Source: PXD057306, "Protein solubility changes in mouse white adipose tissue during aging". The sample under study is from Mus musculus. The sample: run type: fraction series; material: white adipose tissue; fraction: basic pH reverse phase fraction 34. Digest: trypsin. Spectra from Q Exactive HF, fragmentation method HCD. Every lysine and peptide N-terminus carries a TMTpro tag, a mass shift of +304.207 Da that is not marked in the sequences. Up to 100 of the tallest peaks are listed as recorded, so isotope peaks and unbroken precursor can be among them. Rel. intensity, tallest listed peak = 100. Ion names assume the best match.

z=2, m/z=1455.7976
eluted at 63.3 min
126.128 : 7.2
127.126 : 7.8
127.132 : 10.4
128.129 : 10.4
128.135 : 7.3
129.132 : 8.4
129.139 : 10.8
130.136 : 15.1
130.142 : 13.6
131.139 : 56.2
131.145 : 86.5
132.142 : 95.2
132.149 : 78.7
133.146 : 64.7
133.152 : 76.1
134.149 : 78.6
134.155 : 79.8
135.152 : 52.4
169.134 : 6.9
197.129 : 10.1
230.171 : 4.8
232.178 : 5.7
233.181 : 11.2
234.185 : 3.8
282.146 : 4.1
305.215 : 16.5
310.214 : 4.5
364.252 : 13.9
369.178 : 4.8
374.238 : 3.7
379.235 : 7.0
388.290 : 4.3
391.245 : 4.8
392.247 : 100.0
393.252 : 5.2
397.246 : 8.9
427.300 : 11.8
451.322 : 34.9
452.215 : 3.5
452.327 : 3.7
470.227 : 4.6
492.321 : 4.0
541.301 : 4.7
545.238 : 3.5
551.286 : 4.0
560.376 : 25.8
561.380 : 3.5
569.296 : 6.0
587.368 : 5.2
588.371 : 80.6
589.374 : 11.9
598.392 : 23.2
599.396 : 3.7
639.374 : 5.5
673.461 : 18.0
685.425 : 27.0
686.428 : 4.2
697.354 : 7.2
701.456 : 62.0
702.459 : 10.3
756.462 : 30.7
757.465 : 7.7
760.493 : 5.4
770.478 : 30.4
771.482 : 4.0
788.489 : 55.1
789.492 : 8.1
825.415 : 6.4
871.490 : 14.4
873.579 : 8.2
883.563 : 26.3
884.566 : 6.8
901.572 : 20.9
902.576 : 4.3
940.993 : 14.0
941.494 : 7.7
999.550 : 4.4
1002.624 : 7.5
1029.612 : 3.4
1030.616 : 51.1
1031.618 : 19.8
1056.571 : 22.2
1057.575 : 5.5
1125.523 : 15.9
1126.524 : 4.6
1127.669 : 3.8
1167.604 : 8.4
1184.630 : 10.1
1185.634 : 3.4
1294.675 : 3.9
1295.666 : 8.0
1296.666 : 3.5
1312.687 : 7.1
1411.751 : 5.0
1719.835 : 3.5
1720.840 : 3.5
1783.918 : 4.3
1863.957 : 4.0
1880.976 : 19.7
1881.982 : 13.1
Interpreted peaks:
451.322  y(1)
598.392  y(2)
685.425  y(3)
756.462  y(4)
871.490  y(5)
999.550  y(6)
1056.571  y(7)
1184.630  y(8)
1312.687  y(9)
1411.751  y(10)
1783.918  y(14)
1880.976  y(15)
940.993  y(15)^2
392.247  b(1)
588.371  b(3)
701.456  b(4)
788.489  b(5)
901.572  b(6)
1030.616  b(7)
1127.669  b(8)
1167.604  y(8)-NH3
1294.675  y(9)-H2O
1295.666  y(9)-NH3
1863.957  y(15)-NH3
770.478  b(5)-H2O
883.563  b(6)-H2O
364.252  a(1)
560.376  a(3)
673.461  a(4)
760.493  a(5)
873.579  a(6)
1002.624  a(7)
169.134  internal-PV-CO
197.129  internal-PV
282.146  internal-PPS
310.214  internal-PVI
369.178  internal-PPSS
397.246  internal-PVIS
470.227  internal-PPSST
569.296  internal-PPSSTV
639.374  internal-PVISIE
305.215  cleaved tag
126.128  reporter
127.126  reporter
127.132  reporter
128.129  reporter
128.135  reporter
129.132  reporter
129.139  reporter
130.136  reporter
130.142  reporter
131.139  reporter
131.145  reporter
132.142  reporter
132.149  reporter
133.146  reporter
133.152  reporter
134.149  reporter
134.155  reporter
135.152  reporter
393.252  b(1) isotope
452.327  y(1) isotope
561.380  a(3) isotope
589.374  b(3) isotope
599.396  y(2) isotope
686.428  y(3) isotope
702.459  b(4) isotope
757.465  y(4) isotope
771.482  b(5)-H2O isotope
789.492  b(5) isotope
884.566  b(6)-H2O isotope
902.576  b(6) isotope
941.494  y(15)^2 isotope
1031.618  b(7) isotope
1057.575  y(7) isotope
1185.634  y(8) isotope
1296.666  y(9)-NH3 isotope
1881.982  y(15) isotope
Candidate sequences:
- SPVISIEPPSSTVQQGQDASFK	secure, 99%
PTMs: only the fixed ones
Elemental formula: C116[13C]14H210N28[15N]4O42
Monoisotopic mass: 2909.5631 Da
Mass error: +6.0 ppm
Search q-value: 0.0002
Protein: Basement membrane-specific heparan sulfate proteoglycan core protein (Hspg2, Q05793)
Location: 2343-2364
Measured neutral mass: 2909.581 Da